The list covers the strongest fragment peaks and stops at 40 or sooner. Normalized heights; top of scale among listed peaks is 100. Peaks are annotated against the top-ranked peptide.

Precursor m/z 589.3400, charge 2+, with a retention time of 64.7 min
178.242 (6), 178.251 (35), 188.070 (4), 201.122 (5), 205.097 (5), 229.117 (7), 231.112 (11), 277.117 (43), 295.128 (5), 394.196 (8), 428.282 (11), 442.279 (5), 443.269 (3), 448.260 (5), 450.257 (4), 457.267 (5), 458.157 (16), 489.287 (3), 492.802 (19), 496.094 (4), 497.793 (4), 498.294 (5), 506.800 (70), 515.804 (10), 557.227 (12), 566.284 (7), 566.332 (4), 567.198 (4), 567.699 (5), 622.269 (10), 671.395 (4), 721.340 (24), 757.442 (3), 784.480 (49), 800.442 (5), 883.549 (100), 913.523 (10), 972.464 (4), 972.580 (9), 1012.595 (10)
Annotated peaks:
  295.128 y2
  394.196 y3
  671.395 b5
  784.480 b6
  883.549 b7
  442.279 b7(2+)
  1012.595 b8
  506.800 b8(2+)
  277.117 y2-18
  497.793 b8-18(2+)
  201.122 internal-VT
  229.117 internal-VE
  498.294 b8-18(2+) iso1
Candidates:
- KRVTWIVEF, probability 99%
Matched intensity: 57%
Bonds covered: 4 of 8
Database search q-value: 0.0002
Measured neutral mass: 1176.665 Da
Residues whose order the peaks leave open: K1-W5
Probably mixed in: YSEEIVEM(ox)Y (2+), giving y3 458.157, y4 557.227, b5 622.269, b6 721.340

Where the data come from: The specimen is from Homo sapiens. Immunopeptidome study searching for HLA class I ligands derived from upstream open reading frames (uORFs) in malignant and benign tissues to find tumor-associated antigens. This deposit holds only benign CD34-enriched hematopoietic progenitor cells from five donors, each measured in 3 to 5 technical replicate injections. The sample: material: CD34-enriched hematopoietic progenitor cells from mobilized blood; clinical group: benign (no hematological malignancy); extract: HLA class I peptides (W6/32 immunoaffinity); method: nano-LC-MS/MS, Orbitrap Fusion Lumos, CID, positive. Sample preparation did not include digestion with a protease. Fragmentation: CID.